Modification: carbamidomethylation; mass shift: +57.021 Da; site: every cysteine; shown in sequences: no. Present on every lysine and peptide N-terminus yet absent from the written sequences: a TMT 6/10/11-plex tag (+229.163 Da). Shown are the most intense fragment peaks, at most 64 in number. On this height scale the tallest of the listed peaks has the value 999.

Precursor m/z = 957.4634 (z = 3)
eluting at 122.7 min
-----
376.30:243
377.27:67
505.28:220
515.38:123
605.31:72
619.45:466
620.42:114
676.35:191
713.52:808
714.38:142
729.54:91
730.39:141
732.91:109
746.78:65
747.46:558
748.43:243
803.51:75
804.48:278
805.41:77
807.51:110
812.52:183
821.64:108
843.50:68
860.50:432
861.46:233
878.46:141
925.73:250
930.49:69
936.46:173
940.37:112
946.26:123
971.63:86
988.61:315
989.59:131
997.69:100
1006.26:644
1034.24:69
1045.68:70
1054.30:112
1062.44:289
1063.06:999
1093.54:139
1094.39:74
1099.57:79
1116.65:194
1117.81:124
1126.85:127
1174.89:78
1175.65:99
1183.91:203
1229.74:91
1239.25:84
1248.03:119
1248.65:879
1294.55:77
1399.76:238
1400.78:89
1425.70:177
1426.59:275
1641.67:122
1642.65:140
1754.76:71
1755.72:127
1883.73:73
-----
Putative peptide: DM(ox)LAQCESNMSELQQLQNEK
Chance of being right: 99%
Chemical formula: C111[13C]8H198N30[15N]2O43S3 | Calculated mass: 2869.3662 Da | Protein match: Serine/threonine-protein kinase 10 (STK10, O94804) | Species: Homo sapiens | Observed mass: 2869.368 Da | Residues whose order the peaks leave open: D1-L3, C6-E7, S8-N9, S11-E12
Assignments: y1 = 376.30; y1 M+1 = 377.27; y2 = 505.28; b3 = 605.31; y3 = 619.45; y3 M+1 = 620.42; b4 = 676.35; b10²⁺ = 713.52; y4-H2O = 729.54; y4-NH3 = 730.39; y4 = 747.46; y4 M+1 = 748.43; b5 = 804.48; b5 M+1 = 805.41; b12-H2O²⁺ = 812.52; b12²⁺ = 821.64; y5-NH3 = 843.50; y5 = 860.50; y5 M+1 = 861.46; a6 = 936.46; y6-NH3 = 971.63; y6 = 988.61; y6 M+1 = 989.59; b15²⁺ = 1006.26; y15²⁺ = 1034.24; b16²⁺ = 1062.44; b7 = 1093.54; b7 M+1 = 1094.39; y7-NH3 = 1099.57; y7 = 1116.65; y7 M+1 = 1117.81; b17²⁺ = 1126.85; b18²⁺ = 1183.91; y8 = 1229.74; b19-H2O²⁺ = 1239.25; b19²⁺ = 1248.03; b9 = 1294.55; b10 = 1425.70; b12 = 1641.67; b12 M+1 = 1642.65; b13 = 1754.76

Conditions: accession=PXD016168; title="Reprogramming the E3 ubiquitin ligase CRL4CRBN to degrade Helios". Sample origin: Homo sapiens. Conditions of this sample: run type: fraction series; strain: Jurkat; material: cells; health: T-cell acute lymphoblastic leukemia cell line; time: 4 hours; tmt channels: vehicle (DMSO) x3, ALV1 1 µM, ALV2 1 µM; fraction: 7. Cleaved with trypsin. MS/MS on Orbitrap Fusion Lumos, fragmentation by CID. Fragment tolerance: 0.5 m/z.